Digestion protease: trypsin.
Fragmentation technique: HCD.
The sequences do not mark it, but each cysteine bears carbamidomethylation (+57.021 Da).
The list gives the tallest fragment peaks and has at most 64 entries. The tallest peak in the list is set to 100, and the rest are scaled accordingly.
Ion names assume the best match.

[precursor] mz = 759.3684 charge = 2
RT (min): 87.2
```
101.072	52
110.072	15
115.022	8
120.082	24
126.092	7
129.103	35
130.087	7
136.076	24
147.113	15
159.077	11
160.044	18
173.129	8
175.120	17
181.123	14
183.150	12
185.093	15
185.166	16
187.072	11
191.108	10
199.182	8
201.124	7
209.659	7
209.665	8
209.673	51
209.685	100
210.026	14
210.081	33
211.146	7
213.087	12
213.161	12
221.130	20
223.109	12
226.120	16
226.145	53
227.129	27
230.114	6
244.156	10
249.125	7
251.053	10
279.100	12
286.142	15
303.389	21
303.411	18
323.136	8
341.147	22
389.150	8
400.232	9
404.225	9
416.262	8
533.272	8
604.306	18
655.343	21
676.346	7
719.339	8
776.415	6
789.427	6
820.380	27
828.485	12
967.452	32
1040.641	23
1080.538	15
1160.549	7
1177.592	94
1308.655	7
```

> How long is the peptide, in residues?
Residues: 13.

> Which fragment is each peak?
mz,ion
175.120,y1 +R
404.225,y3 +TQ
533.272,y4 +E
604.306,y5 +A
719.339,y6 +D
820.380,y7 +T
967.452,y8 +F
1080.538,y9 +L
1177.592,y10 +P
213.087,b2 +DP
341.147,b3 +Q
1160.549,y10-NH3
323.136,b3-H2O
185.093,a2
101.072,Q immonium
120.082,F immonium

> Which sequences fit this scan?
DPQPLFTDAETQR - near certain, 99%

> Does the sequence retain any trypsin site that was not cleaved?
No site was missed.

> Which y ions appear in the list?
y1, y3, y4, y5, y6, y7, y8, y9 and y10.